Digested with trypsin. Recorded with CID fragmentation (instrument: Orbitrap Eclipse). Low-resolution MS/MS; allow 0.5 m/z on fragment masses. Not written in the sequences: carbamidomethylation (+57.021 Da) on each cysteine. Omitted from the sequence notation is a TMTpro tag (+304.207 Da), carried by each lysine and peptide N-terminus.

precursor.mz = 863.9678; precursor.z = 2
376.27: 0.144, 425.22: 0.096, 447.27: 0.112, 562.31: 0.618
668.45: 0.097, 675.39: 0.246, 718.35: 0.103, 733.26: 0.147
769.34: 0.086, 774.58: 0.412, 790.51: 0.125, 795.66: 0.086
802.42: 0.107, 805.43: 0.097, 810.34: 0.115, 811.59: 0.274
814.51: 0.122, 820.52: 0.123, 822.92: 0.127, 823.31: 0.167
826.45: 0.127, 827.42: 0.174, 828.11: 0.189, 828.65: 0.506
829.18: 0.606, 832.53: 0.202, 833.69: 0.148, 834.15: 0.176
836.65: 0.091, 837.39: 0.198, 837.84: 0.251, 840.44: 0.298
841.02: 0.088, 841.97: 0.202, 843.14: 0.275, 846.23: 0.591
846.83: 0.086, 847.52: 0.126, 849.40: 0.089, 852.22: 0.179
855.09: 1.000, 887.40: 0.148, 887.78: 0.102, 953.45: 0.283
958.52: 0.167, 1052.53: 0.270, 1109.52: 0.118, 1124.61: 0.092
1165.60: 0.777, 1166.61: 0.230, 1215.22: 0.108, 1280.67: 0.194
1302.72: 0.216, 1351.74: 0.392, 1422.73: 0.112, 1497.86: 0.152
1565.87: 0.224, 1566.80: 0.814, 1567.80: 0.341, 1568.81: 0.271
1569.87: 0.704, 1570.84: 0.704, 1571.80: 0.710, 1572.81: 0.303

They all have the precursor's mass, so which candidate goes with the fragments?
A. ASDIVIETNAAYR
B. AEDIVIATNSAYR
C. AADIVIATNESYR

Candidate C. b and y ions matched: 3 for A, 4 for B and 17 for C.

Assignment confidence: 99%
Matched peaks:
425.22,y3
769.34,y6
840.44,y7
953.45,y8
1052.53,y9
1165.60,y10
1280.67,y11
1351.74,y12
376.27,b1
447.27,b2
562.31,b3
675.39,b4
774.58,b5
887.40,b6
958.52,b7
1302.72,b10
823.31,y7-NH3
855.09,precursor-H2O++
1166.61,y10 M+1